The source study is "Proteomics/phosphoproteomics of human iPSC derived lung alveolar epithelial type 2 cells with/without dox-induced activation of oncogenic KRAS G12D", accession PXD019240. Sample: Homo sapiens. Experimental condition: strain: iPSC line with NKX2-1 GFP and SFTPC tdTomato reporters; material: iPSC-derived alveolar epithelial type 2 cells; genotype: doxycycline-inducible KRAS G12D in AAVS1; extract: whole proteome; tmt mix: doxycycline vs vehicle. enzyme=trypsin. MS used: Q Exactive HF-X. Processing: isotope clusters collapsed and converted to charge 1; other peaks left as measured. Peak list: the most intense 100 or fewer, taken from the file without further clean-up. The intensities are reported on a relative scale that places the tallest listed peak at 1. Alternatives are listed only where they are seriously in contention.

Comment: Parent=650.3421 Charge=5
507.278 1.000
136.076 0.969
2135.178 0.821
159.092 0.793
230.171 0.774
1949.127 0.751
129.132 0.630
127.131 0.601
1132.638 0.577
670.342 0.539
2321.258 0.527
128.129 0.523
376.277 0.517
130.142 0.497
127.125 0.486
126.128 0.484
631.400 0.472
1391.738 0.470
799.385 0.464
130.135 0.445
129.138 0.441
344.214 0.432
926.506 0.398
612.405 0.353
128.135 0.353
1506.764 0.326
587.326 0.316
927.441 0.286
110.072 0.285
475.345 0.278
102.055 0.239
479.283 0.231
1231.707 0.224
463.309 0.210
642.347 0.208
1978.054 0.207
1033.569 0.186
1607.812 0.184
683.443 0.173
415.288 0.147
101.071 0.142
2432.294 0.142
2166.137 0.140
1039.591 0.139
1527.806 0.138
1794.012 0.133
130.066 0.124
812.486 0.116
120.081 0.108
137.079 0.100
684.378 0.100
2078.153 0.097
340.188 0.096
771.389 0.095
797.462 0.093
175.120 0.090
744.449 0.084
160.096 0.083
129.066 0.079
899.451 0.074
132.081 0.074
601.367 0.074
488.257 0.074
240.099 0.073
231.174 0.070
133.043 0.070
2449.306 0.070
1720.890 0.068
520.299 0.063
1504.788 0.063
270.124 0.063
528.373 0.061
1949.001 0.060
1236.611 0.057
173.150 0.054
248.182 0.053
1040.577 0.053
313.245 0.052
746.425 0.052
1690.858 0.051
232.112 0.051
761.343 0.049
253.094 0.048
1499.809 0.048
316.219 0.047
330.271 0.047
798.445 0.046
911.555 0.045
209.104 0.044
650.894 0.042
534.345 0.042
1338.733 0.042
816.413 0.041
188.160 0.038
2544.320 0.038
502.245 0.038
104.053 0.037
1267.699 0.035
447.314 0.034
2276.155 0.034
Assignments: 376.28 y1 +K[TMT6plex] | 463.31 y2 +S | 534.35 y3 +A | 631.40 y4 +P | 746.43 y5 +D | 1033.57 y7 +MR | 1132.64 y8 +V | 1231.71 y9 +V | 1391.74 y10 +C[Carbamidomethyl] | 1506.76 y11 +D | 1607.81 y12 +T | 1720.89 y13 +L | 2078.15 y14 +K[TMT6plex] | 1039.59 y14 2+ | 2135.18 y15 +G | 2321.26 y16 +W | 2449.31 y17 +Q | 344.21 b1 +[TMT6plex]-N | 507.28 b2 +Y | 670.34 b3 +Y | 799.39 b4 +E | 927.44 b5 +Q | 1527.81 b8 +WGK[TMT6plex] | 2432.29 y17-NH3 | 316.22 a1 | 479.28 a2 | 642.35 a3 | 771.39 a4 | 899.45 a5 | 1499.81 a8 | 415.29 int(GK[TMT6plex]) | 502.25 int(VMRD) | 528.37 int(GK[TMT6plex]L) | 601.37 int(WGK[TMT6plex]) | 101.07 immonium Q | 102.06 immonium E | 104.05 immonium M | 133.04 immonium C(cam) | 136.08 immonium Y | 159.09 immonium W | 230.17 cleaved tag | 126.13 reporter | 127.13 reporter | 127.13 reporter | 128.13 reporter | 128.14 reporter | 129.13 reporter | 129.14 reporter | 130.14 reporter | 130.14 reporter | 137.08 immonium Y isotope | 160.10 immonium W isotope | 231.17 cleaved tag isotope
Candidate sequences:
1. [TMT6plex]-NYYEQWGK[TMT6plex]LTDC[Carbamidomethyl]VVMRDPASK[TMT6plex] (prob. 99%)
Formula: C136[13C]12H230N33[15N]3O41S2; Calculated monoisotopic mass: 3246.6774 Da; Precursor mass error: -1.0 ppm; Matched intensity: 76%; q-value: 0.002; Neutral mass: 3246.674 Da; Order taken from the database: M15-R16